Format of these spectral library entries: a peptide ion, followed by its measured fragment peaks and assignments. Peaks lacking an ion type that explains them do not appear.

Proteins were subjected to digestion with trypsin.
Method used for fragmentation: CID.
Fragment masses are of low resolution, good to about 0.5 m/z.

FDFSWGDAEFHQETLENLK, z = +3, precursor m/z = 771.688
mz = 263.04 intensity = 78 id = b2
mz = 410.03 intensity = 61 id = b3
mz = 497.09 intensity = 99 id = b4
mz = 556.27 intensity = 54 id = y9^2
mz = 629.75 intensity = 142 id = y10^2
mz = 683.05 intensity = 147 id = b5
mz = 684.37 intensity = 430 id = y17^3
mz = 730.30 intensity = 153 id = y12^2
mz = 787.40 intensity = 167 id = y13^2
mz = 816.33 intensity = 999 id = y14^2
mz = 908.87 intensity = 800 id = y15^2
mz = 952.40 intensity = 617 id = y16^2
mz = 1025.90 intensity = 506 id = y17^2
mz = 1083.98 intensity = 93 id = b18^2 or y18^2
Certainty: almost certain, 99%

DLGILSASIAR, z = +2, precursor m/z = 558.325
mz = 201.02 intensity = 121 id = a2
mz = 229.06 intensity = 111 id = b2
mz = 286.08 intensity = 158 id = b3
mz = 371.11 intensity = 331 id = a4
mz = 399.05 intensity = 552 id = b4
mz = 400.10 intensity = 120 id = b4 M+1
mz = 446.16 intensity = 159 id = y4
mz = 512.13 intensity = 240 id = b5
mz = 513.08 intensity = 103 id = b5 M+1
mz = 517.10 intensity = 71 id = y5
mz = 549.12 intensity = 508 id = parent-18^2
mz = 604.13 intensity = 484 id = y6
mz = 605.15 intensity = 162 id = y6 M+1
mz = 717.19 intensity = 999 id = y7
mz = 718.23 intensity = 376 id = y7 M+1
mz = 729.35 intensity = 75 id = a8
mz = 887.35 intensity = 177 id = y9
mz = 888.21 intensity = 118 id = y9 M+1
Certainty: almost certain, 98%

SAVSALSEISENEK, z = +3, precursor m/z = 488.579
mz = 373.15 intensity = 107 id = b8^2
mz = 390.09 intensity = 107 id = y3
mz = 429.69 intensity = 999 id = b9^2
mz = 468.27 intensity = 284 id = y8^2
mz = 519.08 intensity = 181 id = y4
mz = 529.06 intensity = 168 id = b6
mz = 589.13 intensity = 73 id = y5-17
mz = 603.92 intensity = 100 id = y11^2
mz = 606.03 intensity = 835 id = y5
mz = 607.01 intensity = 375 id = y5 M+1
mz = 653.32 intensity = 269 id = y12^2
mz = 719.14 intensity = 164 id = y6
mz = 720.19 intensity = 86 id = y6 M+1
mz = 745.09 intensity = 233 id = b8
mz = 746.16 intensity = 94 id = b8 M+1
Certainty: almost certain, 99%